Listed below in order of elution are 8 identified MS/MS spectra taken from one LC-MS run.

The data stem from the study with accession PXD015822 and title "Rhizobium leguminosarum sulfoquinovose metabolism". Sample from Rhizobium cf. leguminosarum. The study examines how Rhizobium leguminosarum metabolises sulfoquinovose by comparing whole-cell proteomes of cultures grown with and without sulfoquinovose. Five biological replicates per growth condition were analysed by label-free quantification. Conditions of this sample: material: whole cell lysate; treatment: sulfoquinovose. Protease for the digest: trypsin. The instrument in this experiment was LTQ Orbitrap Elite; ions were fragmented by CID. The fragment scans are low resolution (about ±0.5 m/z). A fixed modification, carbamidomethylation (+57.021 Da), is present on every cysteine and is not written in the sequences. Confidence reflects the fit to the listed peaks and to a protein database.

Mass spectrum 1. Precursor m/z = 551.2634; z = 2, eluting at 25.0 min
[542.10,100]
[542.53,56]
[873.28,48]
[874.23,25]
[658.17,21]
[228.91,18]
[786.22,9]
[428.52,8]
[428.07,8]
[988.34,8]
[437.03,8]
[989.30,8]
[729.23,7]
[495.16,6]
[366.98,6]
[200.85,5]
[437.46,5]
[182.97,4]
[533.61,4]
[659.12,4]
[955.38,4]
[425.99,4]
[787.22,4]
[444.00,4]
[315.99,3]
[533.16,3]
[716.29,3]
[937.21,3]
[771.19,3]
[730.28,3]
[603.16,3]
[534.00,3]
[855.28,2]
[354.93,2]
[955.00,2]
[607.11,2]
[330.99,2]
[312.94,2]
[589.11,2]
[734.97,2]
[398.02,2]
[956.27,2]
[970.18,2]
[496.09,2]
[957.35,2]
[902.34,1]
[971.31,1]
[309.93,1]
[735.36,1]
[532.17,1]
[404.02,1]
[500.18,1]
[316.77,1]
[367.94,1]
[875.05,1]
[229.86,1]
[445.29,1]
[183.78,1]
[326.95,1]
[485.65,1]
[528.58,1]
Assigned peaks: parent-H2O++ 542.10 | y8 873.28 | y8 iso1 874.23 | y5 658.17 | b2 228.91 | y7 786.22 | y8-H2O++ 428.07 | y9 988.34 | y8++ 437.03 | y6 729.23 | y4 495.16 | y3 366.98 | y5 iso1 659.12 | b9 955.38 | b5-H2O 425.99 | y7 iso1 787.22 | b5 444.00 | b3 315.99 | b9-H2O 937.21 | y6 iso1 730.28 | y8-H2O 855.28 | b6 607.11 | b9 iso1 956.27 | y4 iso1 496.09 | y3 iso1 367.94
Best hit: IDSGAYQGYK (99%)
Elemental formula: C49H72N12O17 | Precursor neutral mass: 1100.512 Da

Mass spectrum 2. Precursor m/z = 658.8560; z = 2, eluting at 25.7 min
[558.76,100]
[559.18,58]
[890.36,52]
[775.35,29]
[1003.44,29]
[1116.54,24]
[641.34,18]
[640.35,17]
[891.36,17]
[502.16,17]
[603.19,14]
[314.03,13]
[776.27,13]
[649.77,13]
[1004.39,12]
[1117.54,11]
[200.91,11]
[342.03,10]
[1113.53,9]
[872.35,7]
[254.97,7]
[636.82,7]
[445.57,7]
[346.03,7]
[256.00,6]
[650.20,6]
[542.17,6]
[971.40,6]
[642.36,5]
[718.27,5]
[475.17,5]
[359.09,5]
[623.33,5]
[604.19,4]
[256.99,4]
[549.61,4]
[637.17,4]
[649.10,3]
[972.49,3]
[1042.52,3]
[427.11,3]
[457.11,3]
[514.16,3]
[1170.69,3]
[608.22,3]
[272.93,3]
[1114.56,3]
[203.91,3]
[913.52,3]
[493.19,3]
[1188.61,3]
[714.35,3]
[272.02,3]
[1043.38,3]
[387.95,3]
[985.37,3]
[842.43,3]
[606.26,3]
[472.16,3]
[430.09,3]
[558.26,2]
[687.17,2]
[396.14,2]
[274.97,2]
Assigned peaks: y11++ 558.76 | y9 890.36 | y8 775.35 | y10 1003.44 | y11 1116.54 | y9 iso1 891.36 | y10++ 502.16 | y6 603.19 | b3 314.03 | y8 iso1 776.27 | parent-H2O++ 649.77 | y10 iso1 1004.39 | y11 iso1 1117.54 | b2 200.91 | b11 1113.53 | y9-H2O 872.35 | y4 346.03 | b5 542.17 | b9 971.40 | y7 718.27 | y5 475.17 | y6 iso1 604.19 | b9 iso1 972.49 | b10 1042.52 | b4 427.11 | y5-H2O 457.11 | b12 1170.69 | b11 iso1 1114.56 | b7 714.35 | b10 iso1 1043.38 | y10-H2O 985.37 | b8 842.43 | y3 274.97
Best hit: TVLLDGDKEAAGK (99%)
Elemental formula: C56H97N15O21 | Precursor neutral mass: 1315.697 Da

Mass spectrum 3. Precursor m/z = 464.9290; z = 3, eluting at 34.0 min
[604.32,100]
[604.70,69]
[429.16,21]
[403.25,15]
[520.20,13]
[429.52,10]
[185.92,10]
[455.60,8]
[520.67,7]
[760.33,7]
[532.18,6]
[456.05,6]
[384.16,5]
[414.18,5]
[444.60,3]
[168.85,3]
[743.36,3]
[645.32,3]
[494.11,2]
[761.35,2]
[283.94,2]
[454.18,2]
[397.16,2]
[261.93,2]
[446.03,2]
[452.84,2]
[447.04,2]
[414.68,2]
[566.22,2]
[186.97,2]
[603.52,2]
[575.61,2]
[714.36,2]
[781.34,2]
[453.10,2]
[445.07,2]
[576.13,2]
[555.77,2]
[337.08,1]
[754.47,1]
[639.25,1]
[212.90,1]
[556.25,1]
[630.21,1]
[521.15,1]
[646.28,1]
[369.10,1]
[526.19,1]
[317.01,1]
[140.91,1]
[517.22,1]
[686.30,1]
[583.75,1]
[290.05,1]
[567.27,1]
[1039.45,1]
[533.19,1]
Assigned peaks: y11++ 604.32 | y11+++ 403.25 | y9++ 520.20 | b2 185.92 | b6++ 283.94 | y4 454.18
Best hit: GKPAPDLFLHAAR (99%)
Elemental formula: C64H101N19O16 | Precursor neutral mass: 1391.765 Da

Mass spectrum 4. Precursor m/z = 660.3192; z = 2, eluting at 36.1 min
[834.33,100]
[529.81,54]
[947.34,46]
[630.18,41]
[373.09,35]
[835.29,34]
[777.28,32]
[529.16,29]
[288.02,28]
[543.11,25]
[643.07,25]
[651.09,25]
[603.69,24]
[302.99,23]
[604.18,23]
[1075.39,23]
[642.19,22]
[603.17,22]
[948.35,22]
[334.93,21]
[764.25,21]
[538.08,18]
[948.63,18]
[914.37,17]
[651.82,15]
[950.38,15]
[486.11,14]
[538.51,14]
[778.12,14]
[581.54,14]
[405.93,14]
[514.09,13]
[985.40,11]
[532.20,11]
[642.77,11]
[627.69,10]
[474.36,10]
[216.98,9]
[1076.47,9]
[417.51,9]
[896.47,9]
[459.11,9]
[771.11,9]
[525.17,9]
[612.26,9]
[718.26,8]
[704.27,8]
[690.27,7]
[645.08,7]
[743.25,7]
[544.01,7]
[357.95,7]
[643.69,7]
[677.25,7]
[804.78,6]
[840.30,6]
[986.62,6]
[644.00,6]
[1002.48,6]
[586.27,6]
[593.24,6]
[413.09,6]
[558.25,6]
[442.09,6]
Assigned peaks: y7 834.33 | y8 947.34 | y5 630.18 | b3 373.09 | y7 iso1 835.29 | y6 777.28 | y4 543.11 | parent-H2O++ 651.09 | y10++ 603.69 | y9 1075.39 | y8 iso1 948.35 | y2 334.93 | b8 914.37 | b4 486.11 | y6 iso1 778.12 | b9 985.40 | y8++ 474.36 | a2 216.98 | y9 iso1 1076.47 | b5-H2O or y4-H2O 525.17 | b6 690.27 | y4 iso1 544.01
Best hit: IMQLGFSHACR (99%)
Elemental formula: C56H90N18O15S2 | Precursor neutral mass: 1318.624 Da

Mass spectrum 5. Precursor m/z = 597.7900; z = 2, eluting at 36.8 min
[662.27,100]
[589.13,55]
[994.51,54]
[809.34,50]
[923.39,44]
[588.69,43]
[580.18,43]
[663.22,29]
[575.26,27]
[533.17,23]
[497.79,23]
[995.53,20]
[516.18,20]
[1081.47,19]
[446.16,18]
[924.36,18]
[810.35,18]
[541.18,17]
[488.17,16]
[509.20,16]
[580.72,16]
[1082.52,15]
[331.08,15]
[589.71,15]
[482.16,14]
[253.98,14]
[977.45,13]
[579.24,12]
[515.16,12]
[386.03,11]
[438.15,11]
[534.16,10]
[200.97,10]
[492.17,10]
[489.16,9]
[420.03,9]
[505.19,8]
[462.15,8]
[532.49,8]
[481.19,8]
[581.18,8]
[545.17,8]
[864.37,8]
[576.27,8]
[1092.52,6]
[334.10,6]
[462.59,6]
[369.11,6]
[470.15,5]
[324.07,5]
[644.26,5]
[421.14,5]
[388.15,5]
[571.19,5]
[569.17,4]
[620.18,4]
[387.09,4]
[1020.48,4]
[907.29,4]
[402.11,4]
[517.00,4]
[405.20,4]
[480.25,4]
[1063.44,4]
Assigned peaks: y6 662.27 | parent-H2O++ 589.13 | y9 994.51 | y7 809.34 | y8 923.39 | y6 iso1 663.22 | y5 575.26 | b5 533.17 | y9++ 497.79 | y9 iso1 995.53 | b5-NH3 516.18 | y10 1081.47 | y4 446.16 | y8 iso1 924.36 | y7 iso1 810.35 | y10++ 541.18 | y10 iso1 1082.52 | y3 331.08 | b5-H2O 515.16 | b4 386.03 | b5 iso1 534.16 | b2 200.97 | a5 505.19 | y8++ 462.15 | b8 864.37 | y5 iso1 576.27 | b4-NH3 369.11 | y6-H2O 644.26 | b6 620.18 | b10 1020.48 | b5-NH3 iso1 517.00 | y7++ 405.20 | y10-H2O 1063.44
Best hit: ISANFSEDGVR (99%)
Elemental formula: C50H79N15O19 | Precursor neutral mass: 1193.565 Da

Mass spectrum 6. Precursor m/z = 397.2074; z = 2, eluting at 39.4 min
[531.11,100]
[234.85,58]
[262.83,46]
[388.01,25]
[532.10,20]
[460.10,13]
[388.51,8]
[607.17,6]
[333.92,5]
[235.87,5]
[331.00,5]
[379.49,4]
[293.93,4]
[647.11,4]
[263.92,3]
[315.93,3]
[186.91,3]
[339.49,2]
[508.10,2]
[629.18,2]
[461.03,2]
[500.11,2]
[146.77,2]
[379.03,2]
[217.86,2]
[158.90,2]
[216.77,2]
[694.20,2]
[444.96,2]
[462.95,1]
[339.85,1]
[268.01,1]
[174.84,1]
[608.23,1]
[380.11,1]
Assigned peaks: y5 531.11 | a2 234.85 | b2 262.83 | parent-H2O++ 388.01 | y5 iso1 532.10 | y4 460.10 | b3 333.92 | y3 331.00 | b6 647.11 | b3-H2O 315.93 | y6++ 339.49 | b6-H2O 629.18 | y4 iso1 461.03 | y1 146.77 | y2 217.86 | b4-H2O 444.96 | b4 462.95
Best hit: DFAELAK (99%)
Elemental formula: C36H56N8O12 | Precursor neutral mass: 792.400 Da

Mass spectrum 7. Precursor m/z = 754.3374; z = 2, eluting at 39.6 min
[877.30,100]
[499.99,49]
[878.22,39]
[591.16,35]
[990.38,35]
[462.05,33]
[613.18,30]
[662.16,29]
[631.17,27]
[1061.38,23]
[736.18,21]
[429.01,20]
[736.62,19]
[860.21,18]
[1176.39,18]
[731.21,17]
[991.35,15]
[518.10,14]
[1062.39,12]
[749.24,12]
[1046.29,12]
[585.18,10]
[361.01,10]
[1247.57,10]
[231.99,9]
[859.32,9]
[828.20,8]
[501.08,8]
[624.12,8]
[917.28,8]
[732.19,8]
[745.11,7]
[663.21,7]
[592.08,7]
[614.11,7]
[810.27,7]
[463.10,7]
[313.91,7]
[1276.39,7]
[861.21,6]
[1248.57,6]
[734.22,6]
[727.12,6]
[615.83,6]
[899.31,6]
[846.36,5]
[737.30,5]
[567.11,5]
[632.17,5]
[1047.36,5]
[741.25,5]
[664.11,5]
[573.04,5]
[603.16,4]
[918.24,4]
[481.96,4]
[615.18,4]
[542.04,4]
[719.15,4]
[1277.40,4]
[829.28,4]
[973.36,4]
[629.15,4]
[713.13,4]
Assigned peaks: y8 877.30 | b5-H2O 499.99 | y8 iso1 878.22 | y5 591.16 | y9 990.38 | y4 462.05 | b6-H2O 613.18 | y6 662.16 | b6 631.17 | y10 1061.38 | b4-H2O 429.01 | y8-NH3 860.21 | y11 1176.39 | y7-H2O or a7 731.21 | y9 iso1 991.35 | b5 518.10 | y10 iso1 1062.39 | y7 749.24 | b10 1046.29 | y3 361.01 | y12 1247.57 | y2 231.99 | y8-H2O 859.32 | b8-H2O 828.20 | b9 917.28 | y6 iso1 663.21 | y5 iso1 592.08 | y4 iso1 463.10 | b3-H2O 313.91 | b12 1276.39 | y8-NH3 iso1 861.21 | y12 iso1 1248.57 | b9-H2O 899.31 | b8 846.36 | b6 iso1 632.17 | b10 iso1 1047.36 | b7-H2O 741.25 | a6 603.16 | b9 iso1 918.24 | b12 iso1 1277.40 | y9-NH3 973.36
Best hit: EMADAIQSAETEGR (99%)
Elemental formula: C59H98N18O26S | Precursor neutral mass: 1506.660 Da

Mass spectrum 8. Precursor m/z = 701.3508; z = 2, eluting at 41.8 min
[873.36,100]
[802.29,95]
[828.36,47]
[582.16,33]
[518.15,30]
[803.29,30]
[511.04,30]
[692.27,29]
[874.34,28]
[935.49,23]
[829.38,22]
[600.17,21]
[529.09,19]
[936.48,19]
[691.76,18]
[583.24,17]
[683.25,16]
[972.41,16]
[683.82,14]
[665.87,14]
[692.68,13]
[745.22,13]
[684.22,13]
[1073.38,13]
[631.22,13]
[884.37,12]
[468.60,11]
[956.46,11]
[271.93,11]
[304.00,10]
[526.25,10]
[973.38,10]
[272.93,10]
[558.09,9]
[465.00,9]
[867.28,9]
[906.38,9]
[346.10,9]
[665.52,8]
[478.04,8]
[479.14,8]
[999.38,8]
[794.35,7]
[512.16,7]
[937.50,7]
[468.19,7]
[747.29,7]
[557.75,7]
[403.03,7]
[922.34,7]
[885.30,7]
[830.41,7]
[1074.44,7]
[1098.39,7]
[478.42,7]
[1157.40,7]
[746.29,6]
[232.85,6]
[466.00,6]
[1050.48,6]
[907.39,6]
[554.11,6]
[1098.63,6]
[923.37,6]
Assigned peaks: y8 873.36 | y7 802.29 | b7-H2O 582.16 | y4 518.15 | y7 iso1 803.29 | b6-H2O 511.04 | parent-H2O++ 692.27 | y8 iso1 874.34 | b7 600.17 | b6 529.09 | b7-H2O iso1 583.24 | y9 972.41 | y6 745.22 | y10 1073.38 | y5 631.22 | b10 884.37 | y2 304.00 | y9 iso1 973.38 | b10-NH3 867.28 | b11 999.38 | y3 403.03 | b10 iso1 885.30 | y10 iso1 1074.44 | b12 1098.39 | y6 iso1 746.29
Best hit: GAAETVAGNIDVER (99%)
Elemental formula: C57H96N18O23 | Precursor neutral mass: 1400.687 Da